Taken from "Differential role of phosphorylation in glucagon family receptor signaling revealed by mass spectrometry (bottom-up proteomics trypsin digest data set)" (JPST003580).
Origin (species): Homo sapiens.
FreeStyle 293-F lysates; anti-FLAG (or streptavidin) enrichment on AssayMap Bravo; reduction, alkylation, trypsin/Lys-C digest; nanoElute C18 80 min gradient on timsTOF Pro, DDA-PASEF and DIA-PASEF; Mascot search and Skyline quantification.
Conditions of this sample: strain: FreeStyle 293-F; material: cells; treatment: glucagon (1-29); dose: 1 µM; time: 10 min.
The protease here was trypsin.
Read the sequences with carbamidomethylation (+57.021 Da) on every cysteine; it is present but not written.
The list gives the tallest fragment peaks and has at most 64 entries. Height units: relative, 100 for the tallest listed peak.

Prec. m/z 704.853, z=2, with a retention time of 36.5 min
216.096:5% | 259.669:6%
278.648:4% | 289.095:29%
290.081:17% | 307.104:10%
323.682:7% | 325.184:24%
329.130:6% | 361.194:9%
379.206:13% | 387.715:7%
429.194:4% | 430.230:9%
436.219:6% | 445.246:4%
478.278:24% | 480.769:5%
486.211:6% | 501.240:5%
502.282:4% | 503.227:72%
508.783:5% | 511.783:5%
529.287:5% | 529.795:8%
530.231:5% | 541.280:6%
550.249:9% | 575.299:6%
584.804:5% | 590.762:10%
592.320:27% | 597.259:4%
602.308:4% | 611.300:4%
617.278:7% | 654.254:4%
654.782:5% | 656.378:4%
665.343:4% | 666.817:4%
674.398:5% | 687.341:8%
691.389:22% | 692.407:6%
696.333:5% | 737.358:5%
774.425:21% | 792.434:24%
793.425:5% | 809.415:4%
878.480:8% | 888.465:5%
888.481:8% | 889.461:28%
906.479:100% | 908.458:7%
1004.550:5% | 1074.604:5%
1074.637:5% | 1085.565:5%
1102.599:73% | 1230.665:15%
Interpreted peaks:
| m/z | ion |
|---|---|
| 307.104 | y2 |
| 503.227 | y4 |
| 617.278 | y5 |
| 379.206 | b3 |
| 478.278 | b4 |
| 592.320 | b5 |
| 691.389 | b6 |
| 792.434 | b7 |
| 906.479 | b8 |
| 1102.599 | b10 |
| 1230.665 | b11 |
| 289.095 | y2-H2O |
| 290.081 | y2-NH3 |
| 361.194 | b3-H2O |
| 575.299 | b5-NH3 |
| 774.425 | b7-H2O |
| 387.715 | b7-H2O++ |
| 888.465 | b8-H2O |
| 889.461 | b8-NH3 |
| 1085.565 | b10-NH3 |
| 878.480 | a8 |
| 1074.604 | a10 |
| 696.333 | prec-NH3++ |
| 216.096 | internal TN |
Putative peptide: HLQVNVTNPVQC, 99%
Formula: C59H97N19O19S
Calculated mass: 1407.6929 Da
Bond coverage: 8 of 11
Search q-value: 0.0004
Peptide ends: one end was not made by the enzyme
Residues whose order the peaks leave open: H1-Q3, P9-V10